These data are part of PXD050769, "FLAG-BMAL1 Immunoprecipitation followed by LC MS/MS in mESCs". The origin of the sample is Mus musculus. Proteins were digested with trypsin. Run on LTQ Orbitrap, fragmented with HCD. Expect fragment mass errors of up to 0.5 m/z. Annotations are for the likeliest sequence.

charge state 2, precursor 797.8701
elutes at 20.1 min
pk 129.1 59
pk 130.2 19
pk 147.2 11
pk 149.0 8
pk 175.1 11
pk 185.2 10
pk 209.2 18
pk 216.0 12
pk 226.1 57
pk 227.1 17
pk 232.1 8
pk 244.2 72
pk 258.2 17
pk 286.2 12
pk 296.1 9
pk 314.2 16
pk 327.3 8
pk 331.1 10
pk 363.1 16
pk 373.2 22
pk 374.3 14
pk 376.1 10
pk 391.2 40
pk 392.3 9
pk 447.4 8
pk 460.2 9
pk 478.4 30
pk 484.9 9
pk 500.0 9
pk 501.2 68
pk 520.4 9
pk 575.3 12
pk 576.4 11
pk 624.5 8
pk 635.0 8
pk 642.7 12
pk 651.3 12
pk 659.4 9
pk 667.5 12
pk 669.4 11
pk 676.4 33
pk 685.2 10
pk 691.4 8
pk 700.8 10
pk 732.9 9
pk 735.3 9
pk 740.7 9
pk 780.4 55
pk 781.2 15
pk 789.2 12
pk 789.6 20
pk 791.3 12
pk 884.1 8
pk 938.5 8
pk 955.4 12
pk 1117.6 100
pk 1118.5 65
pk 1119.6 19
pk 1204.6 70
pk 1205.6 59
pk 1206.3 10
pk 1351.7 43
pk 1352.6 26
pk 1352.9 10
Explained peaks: 244.2 is b2+, 373.2 is b3-H2O+, 391.2 is b3+, 392.3 is b3+ M+1, 478.4 is b4+, 520.4 is y5+, 575.3 is b5+, 659.4 is b6-NH3+ or y6-NH3+, 676.4 is y6+ or b6+, 740.7 is y13++, 789.2 is prec-H2O++, 791.3 is y7+, 1117.6 is y10+, 1118.5 is y10+ M+1, 1204.6 is y11+, 1205.6 is y11+ M+1, 1351.7 is y12+, 1352.6 is y12+ M+1
Leading candidate: DKFSPTQDRPESST (99%)
Formula: C66H103N19O27 | Precursor mass error: -0.9 ppm | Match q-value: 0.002 | Source protein: Serine/arginine repetitive matrix protein 2 (Srrm2, Q8BTI8) | Residues: 1148-1161 | Observed mass: 1593.726 Da | Cleavage: one end was not made by the enzyme | Residues the ladder does not order: T6-Q7, D8-R9, P10-T14